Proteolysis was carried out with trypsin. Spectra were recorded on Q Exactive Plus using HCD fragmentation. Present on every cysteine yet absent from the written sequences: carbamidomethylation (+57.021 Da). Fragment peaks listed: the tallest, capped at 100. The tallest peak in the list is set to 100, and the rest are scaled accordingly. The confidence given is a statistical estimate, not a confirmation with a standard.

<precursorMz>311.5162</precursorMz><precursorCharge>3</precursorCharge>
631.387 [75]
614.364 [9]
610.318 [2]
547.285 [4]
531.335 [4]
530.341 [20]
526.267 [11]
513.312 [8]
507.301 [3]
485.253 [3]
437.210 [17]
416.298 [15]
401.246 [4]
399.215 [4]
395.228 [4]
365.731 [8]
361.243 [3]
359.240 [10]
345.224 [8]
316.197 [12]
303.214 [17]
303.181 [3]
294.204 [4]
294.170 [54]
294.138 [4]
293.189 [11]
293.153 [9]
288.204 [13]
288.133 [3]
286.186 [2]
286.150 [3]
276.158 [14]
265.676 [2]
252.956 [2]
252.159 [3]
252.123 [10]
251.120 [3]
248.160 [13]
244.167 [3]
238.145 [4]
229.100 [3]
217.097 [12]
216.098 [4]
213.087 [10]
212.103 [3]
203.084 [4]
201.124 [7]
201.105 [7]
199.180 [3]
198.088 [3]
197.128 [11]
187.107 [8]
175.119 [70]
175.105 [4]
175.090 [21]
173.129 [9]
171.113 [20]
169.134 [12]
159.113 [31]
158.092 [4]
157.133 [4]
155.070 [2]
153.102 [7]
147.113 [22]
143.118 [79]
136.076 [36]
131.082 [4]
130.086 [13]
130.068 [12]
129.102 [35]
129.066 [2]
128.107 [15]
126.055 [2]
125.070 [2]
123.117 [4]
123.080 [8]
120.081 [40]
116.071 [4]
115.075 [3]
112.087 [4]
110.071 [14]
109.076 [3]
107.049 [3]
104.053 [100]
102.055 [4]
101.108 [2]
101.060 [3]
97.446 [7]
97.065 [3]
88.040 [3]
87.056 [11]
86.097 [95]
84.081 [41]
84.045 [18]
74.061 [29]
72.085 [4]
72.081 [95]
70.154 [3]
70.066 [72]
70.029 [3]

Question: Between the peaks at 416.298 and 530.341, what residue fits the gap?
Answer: A difference of 114.043 is observed; it matches asparagine (N), residue mass 114.043.

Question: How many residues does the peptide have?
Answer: 8 residues in total.

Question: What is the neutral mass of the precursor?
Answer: Using (m/z − 1.00728) × 3, the mass is 931.527 Da.

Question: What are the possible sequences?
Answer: MAVTNLKR
Estimated confidence: 0.99

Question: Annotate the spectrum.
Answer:
ion	m/z
V immonium	72.081
T immonium	74.061
K-NH3 immonium	84.081
L/I immonium	86.097
N immonium	87.056
K immonium	101.108
M immonium	104.053
R-NH3 immonium	112.087
y1-NH3	158.092
a2	175.090
y1	175.119
b2	203.084
y4 2+	265.676
y2-NH3	286.186
y2	303.214
y5 2+	316.197
y6 2+	365.731
y7 2+	401.246
y3	416.298
y4-NH3	513.312
y4	530.341
y5-NH3	614.364
y5	631.387

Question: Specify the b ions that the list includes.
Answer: b2.

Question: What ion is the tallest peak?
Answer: m/z 104.053: M immonium, the immonium ion of methionine.